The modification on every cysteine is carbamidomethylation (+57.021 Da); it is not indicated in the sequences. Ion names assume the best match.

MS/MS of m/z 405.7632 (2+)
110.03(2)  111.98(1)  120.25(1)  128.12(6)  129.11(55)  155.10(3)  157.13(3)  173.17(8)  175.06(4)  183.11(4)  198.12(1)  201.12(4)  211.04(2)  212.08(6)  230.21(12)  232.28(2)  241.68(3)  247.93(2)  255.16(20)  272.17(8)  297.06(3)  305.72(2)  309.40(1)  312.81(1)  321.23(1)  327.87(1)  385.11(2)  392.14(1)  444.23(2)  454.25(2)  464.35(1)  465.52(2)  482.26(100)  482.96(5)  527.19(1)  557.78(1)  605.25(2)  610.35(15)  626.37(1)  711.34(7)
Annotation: {"y1": 175.06, "y2": 272.17, "y3": 385.11, "y4": 482.26, "y4²⁺": 241.68, "y5": 610.35, "y6": 711.34, "b2": 201.12, "y1-H2O": 157.13, "y2-NH3": 255.16, "b2-H2O": 183.11, "a2": 173.17}
Leading candidate: VTKPIPR (high)
Modifications: none
Elemental formula: C37H67N11O9
Precursor error: -0.6 ppm
Explained intensity: 59%
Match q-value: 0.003
Precursor neutral mass: 809.512 Da
Order taken from the database: none

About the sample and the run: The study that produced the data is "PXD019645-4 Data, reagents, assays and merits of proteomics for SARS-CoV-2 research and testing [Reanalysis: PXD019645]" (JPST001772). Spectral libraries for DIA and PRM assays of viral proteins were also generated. The protease used was trypsin. The instrument used was Orbitrap Fusion Lumos. Low-resolution MS/MS; allow 0.5 m/z on fragment masses.